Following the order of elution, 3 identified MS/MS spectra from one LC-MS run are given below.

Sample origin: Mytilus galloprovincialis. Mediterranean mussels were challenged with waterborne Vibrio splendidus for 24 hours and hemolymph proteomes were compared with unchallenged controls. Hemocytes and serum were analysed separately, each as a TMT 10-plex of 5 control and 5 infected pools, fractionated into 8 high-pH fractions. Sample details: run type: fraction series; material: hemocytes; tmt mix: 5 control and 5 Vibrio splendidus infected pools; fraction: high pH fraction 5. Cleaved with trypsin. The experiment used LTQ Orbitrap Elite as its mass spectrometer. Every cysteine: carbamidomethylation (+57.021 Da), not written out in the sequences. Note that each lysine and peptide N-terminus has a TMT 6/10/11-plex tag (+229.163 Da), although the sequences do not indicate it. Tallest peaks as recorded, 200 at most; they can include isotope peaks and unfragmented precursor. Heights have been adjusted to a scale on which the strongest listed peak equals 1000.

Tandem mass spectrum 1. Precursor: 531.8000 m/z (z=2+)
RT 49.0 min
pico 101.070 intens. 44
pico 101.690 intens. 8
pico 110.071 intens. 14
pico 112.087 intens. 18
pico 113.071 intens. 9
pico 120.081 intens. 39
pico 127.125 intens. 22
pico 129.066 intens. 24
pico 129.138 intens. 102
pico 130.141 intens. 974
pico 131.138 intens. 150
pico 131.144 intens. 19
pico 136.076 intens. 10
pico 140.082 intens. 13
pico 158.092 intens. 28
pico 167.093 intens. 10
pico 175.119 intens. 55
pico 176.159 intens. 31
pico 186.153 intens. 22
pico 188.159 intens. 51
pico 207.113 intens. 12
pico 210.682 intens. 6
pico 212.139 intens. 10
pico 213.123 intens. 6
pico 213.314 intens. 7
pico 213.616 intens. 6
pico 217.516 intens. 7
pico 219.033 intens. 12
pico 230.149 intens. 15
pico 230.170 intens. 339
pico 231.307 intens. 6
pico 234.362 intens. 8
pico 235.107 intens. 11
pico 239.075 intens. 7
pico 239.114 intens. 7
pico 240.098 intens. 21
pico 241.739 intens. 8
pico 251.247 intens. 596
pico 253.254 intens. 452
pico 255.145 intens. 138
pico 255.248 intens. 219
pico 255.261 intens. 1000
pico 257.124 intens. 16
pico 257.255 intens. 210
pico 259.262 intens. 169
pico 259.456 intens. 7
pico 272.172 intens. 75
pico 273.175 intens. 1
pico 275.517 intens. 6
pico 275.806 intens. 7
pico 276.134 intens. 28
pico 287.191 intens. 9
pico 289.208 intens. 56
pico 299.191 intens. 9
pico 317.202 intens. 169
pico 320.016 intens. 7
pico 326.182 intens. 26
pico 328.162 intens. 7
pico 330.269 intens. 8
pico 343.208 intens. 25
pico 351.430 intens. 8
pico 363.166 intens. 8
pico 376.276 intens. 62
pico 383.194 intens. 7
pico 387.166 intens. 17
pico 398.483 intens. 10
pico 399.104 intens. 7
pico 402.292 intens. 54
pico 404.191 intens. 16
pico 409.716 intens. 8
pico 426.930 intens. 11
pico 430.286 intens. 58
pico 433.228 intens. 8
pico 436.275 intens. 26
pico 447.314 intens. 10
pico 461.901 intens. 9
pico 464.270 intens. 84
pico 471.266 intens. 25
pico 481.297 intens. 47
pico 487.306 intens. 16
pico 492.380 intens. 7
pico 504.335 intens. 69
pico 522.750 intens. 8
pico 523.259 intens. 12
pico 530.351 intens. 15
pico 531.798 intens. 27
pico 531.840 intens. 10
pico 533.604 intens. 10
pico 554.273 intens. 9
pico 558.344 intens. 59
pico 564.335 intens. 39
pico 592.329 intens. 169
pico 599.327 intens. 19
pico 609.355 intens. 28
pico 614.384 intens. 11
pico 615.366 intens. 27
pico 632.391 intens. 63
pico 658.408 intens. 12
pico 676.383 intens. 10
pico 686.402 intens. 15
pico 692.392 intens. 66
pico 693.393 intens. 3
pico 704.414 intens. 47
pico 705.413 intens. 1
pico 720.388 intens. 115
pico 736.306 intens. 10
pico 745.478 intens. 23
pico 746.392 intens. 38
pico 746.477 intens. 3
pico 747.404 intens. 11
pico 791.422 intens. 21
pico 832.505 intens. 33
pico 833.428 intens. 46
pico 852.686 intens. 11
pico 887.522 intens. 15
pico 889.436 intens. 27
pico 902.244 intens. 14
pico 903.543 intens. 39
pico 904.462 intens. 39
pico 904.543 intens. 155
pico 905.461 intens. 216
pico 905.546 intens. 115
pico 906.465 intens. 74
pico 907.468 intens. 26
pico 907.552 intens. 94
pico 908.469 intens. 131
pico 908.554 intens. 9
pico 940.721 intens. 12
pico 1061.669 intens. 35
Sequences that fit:
  SFQQAPR, secure
Modified residues: only the fixed ones; Elemental formula: C44[13C]4H76N13[15N]O13; From protein: RNA-binding protein Musashi (MGAL_10B043474, A0A8B6D2S3); Protein positions: 100-106
Fragment assignments: y(1) at 175.119 | y(2) at 272.172 | y(3) at 343.208 | y(4) at 471.266 | y(5) at 599.327 | y(6) at 746.392 | b(1) at 317.202 | b(2) at 464.270 | b(3) at 592.329 | b(4) at 720.388 | b(5) at 791.422 | y(1)-NH3 at 158.092 | y(2)-NH3 at 255.145 | y(3)-NH3 at 326.182 | a(1) at 289.208 | a(2) at 436.275 | a(3) at 564.335 | a(4) at 692.392 | precursor^2 at 531.798 | imm Q at 101.070 | imm R-NH3 at 112.087 | imm F at 120.081 | intact tag at 230.170 | tag reporter at 127.125 | tag reporter at 129.138 | tag reporter at 130.141 | tag reporter at 131.138 | tag reporter at 131.144 | y(2) isotope at 273.175 | a(4) isotope at 693.393

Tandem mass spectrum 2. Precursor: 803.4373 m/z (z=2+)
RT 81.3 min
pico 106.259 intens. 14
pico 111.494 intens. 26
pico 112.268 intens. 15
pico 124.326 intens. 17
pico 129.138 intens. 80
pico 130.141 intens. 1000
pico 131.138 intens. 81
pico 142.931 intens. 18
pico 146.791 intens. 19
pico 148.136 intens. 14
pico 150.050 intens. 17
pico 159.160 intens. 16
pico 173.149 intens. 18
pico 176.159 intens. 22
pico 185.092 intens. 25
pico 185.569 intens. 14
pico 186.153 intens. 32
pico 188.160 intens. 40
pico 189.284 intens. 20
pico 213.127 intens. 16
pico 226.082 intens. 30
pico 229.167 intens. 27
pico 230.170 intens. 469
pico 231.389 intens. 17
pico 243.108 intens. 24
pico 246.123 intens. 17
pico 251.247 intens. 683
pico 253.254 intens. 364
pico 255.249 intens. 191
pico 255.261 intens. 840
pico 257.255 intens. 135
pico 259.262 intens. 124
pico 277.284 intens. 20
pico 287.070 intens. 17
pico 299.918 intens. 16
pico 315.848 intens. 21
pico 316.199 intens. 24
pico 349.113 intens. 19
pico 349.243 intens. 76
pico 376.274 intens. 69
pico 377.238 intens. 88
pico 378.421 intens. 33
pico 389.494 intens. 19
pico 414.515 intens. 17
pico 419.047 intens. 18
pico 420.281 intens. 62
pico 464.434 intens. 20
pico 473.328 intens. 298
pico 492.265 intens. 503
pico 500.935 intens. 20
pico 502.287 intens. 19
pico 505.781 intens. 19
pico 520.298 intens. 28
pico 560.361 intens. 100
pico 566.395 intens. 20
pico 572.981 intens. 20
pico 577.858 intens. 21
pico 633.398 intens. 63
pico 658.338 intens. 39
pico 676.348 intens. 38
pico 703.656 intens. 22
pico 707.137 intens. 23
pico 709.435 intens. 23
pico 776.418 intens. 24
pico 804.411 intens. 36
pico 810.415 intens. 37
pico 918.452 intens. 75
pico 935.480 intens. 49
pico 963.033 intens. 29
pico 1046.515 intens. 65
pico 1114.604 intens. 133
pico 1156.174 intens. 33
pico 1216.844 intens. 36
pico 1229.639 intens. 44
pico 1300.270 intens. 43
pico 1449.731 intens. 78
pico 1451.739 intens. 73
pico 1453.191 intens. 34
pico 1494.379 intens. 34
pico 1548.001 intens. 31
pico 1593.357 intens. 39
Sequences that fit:
  FDPSQNQSPK, secure
Modified residues: only the fixed ones; Elemental formula: C65[13C]8H114N16[15N]2O22; From protein: LIM domain-binding protein 3 (MGAL_10B019870, A0A8B6FH76); Protein positions: 349-358
Fragment assignments: y(1) at 376.274 | y(2) at 473.328 | y(3) at 560.361 | y(8) at 1114.604 | y(9) at 1229.639 | b(1) at 377.238 | b(2) at 492.265 | b(4) at 676.348 | b(6) at 918.452 | b(7) at 1046.515 | b(4)-H2O at 658.338 | a(1) at 349.243 | intact tag at 230.170 | tag reporter at 129.138 | tag reporter at 130.141 | tag reporter at 131.138

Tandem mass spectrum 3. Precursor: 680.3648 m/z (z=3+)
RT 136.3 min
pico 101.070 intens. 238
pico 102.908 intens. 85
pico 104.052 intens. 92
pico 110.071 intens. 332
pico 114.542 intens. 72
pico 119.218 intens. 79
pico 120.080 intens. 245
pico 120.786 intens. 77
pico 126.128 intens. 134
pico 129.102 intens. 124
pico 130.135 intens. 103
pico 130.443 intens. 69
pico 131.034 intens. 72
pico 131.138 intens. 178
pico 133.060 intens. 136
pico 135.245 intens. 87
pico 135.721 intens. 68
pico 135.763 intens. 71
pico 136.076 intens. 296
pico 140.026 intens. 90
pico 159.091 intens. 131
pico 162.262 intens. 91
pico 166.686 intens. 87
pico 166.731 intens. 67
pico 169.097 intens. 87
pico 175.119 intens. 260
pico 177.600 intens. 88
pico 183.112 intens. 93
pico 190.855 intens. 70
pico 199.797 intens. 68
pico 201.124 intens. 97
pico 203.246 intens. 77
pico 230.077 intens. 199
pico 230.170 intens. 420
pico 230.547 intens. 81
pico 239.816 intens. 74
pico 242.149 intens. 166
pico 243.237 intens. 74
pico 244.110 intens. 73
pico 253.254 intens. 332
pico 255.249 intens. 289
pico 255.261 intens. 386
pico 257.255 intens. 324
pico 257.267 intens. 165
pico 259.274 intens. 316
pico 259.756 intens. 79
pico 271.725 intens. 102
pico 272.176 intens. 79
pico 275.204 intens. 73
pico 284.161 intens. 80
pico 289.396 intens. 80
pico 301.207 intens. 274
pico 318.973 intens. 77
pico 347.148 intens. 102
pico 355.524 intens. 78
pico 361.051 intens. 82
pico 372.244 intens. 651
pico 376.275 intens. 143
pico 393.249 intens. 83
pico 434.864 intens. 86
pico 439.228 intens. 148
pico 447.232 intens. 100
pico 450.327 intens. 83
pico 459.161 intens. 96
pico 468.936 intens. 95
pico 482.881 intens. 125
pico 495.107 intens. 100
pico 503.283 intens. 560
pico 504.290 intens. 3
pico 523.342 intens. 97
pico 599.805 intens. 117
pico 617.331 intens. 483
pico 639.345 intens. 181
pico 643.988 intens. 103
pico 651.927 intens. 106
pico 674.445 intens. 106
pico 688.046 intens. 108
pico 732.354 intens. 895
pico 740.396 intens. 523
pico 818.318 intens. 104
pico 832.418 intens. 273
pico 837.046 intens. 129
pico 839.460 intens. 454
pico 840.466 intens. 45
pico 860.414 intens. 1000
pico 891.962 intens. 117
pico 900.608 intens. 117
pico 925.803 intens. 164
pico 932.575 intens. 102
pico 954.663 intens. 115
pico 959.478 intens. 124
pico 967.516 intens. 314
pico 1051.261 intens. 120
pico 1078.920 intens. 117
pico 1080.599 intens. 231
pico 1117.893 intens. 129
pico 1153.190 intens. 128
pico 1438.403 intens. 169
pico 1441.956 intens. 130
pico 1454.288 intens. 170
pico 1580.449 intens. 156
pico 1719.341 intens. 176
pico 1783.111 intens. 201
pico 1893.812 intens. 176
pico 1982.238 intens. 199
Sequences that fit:
  AAMNDQVLQVTSLTYR, secure
Modified residues: only the fixed ones; Elemental formula: C85[13C]4H148N23[15N]O28S; From protein: Cystatin domain-containing protein (MGAL_10B032146, A0A8B6CUI6); Protein positions: 36-51
Fragment assignments: y(1) at 175.119 | y(3) at 439.228 | y(5) at 639.345 | y(6) at 740.396 | y(7) at 839.460 | y(8) at 967.516 | y(9) at 1080.599 | b(1) at 301.207 | b(2) at 372.244 | b(3) at 503.283 | b(4) at 617.331 | b(5) at 732.354 | b(6) at 860.414 | b(7) at 959.478 | a(6) at 832.418 | imm Q at 101.070 | imm M at 104.052 | imm Y at 136.076 | intact tag at 230.170 | tag reporter at 126.128 | tag reporter at 130.135 | tag reporter at 131.138 | b(3) isotope at 504.290 | y(7) isotope at 840.466